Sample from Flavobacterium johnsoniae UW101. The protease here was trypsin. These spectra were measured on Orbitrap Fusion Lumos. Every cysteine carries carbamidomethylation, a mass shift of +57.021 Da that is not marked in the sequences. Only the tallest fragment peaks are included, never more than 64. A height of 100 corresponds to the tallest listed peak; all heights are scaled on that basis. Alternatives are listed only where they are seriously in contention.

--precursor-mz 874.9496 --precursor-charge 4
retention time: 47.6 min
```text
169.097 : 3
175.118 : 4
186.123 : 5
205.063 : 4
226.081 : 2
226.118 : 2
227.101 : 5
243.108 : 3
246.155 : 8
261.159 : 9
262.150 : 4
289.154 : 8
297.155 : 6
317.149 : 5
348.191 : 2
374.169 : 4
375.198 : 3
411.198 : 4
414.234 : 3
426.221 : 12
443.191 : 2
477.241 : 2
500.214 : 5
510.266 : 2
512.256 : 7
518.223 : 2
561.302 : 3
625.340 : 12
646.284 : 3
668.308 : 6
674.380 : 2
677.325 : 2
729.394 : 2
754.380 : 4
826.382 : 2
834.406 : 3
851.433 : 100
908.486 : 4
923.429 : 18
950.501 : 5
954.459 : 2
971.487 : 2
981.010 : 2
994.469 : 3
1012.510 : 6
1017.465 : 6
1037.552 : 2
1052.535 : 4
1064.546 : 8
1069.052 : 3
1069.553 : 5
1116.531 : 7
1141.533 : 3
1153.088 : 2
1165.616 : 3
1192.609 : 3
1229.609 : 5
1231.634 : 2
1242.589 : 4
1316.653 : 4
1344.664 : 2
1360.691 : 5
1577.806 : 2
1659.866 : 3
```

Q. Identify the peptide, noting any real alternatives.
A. GM(+15.99)LDNVNKEVISFLFKGDLPAQNVPEIHEAR 0.99

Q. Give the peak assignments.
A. 169.097 (internal PA), 175.118 (y1), 186.123 (internal KG), 205.063 (b2), 227.101 (internal PE), 243.108 (internal QN), 246.155 (y2), 261.159 (internal FL), 297.155 (internal PAQ), 348.191 (internal ISF), 375.198 (y3), 411.198 (internal PAQN), 414.234 (internal KGDL), 426.221 (y7++), 477.241 (internal PEIH), 510.266 (internal PAQNV), 512.256 (y4), 625.340 (y5), 646.284 (b6), 677.325 (internal PEIHEA), 754.380 (y6), 834.406 (y7-NH3), 851.433 (y7), 950.501 (y8), 1012.510 (b18++), 1017.465 (b9), 1052.535 (b10-CH4SO), 1064.546 (y9), 1069.052 (b19++), 1069.553 (b19++ iso1), 1116.531 (b10), 1153.088 (b21++), 1165.616 (b11-CH4SO), 1192.609 (y10), 1229.609 (b11), 1316.653 (b12), 1360.691 (y12), 1659.866 (b15-CH4SO)

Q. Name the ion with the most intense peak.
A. Identity of m/z 851.433: y7 - the last 7 residues (PEIHEAR), charge 1+.

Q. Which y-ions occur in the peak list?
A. y1, y2, y3, y4, y5, y6, y7, y8, y9, y10 and y12.

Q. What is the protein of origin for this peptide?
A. Protein translocase subunit SecA (secA, A5F9W6), residues 1002 to 1032.